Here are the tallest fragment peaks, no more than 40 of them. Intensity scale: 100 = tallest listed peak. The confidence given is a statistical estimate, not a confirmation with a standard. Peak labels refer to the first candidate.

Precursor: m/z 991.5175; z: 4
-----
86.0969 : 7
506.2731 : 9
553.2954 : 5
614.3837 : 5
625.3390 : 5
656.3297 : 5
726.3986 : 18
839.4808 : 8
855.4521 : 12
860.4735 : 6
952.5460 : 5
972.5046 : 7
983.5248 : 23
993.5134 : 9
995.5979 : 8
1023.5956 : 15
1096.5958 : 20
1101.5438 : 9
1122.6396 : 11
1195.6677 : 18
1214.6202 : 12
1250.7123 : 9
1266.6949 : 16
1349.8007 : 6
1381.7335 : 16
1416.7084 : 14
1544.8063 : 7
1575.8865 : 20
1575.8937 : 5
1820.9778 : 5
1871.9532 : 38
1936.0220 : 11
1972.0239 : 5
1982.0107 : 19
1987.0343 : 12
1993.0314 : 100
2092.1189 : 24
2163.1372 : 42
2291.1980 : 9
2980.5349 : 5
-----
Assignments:
1993.0314,y19+
2163.1372,y21+
1871.9532,b17+
2092.1189,y20+
983.5248,b9+
1575.8865,y14+
1096.5958,b10+
726.3986,y6+
1195.6677,b11+
1266.6949,b12+
1381.7335,b13+
1023.5956,y9+
855.4521,b8+
1936.0220,y18+
2291.1980,y22+
1250.7123,y11+
839.4808,y7+
86.0969,Imm-L/I
1544.8063,b14+
1349.8007,y12+
860.4735,y16++
1820.9778,y17+
656.3297,b6+
625.3390,y5+
952.5460,y8+
2980.5349,y28+
553.2954,int(PEVQV)
Suggested sequence: ALDVQEKAQIVADYQQAVGDTGSPEVQVALLTHNINK
Chance of being right: 99%
Mods: none
Molecular formula: C172H280N48O59
Calculated mass: 3962.0385 Da
Intensity explained: 78%
Bonds covered: 23 of 36
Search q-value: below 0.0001
Source protein: Small ribosomal subunit protein uS15 (rpsO, C3K256)
Position in protein: 2-38
Species: Pseudomonas fluorescens
Neutral mass: 3962.041 Da
Order not fixed by the main ion series: A1-E6, K7-A8, G22-S23, P24-E25, Q27-V28, H33-K37

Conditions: Sample from Pseudomonas fluorescens. Sample details: material: cells; medium: BHI broth; time: 24 h growth; extract: whole-cell lysate, tryptic digest. Protease: trypsin. Analysis was carried out on TripleTOF 6600.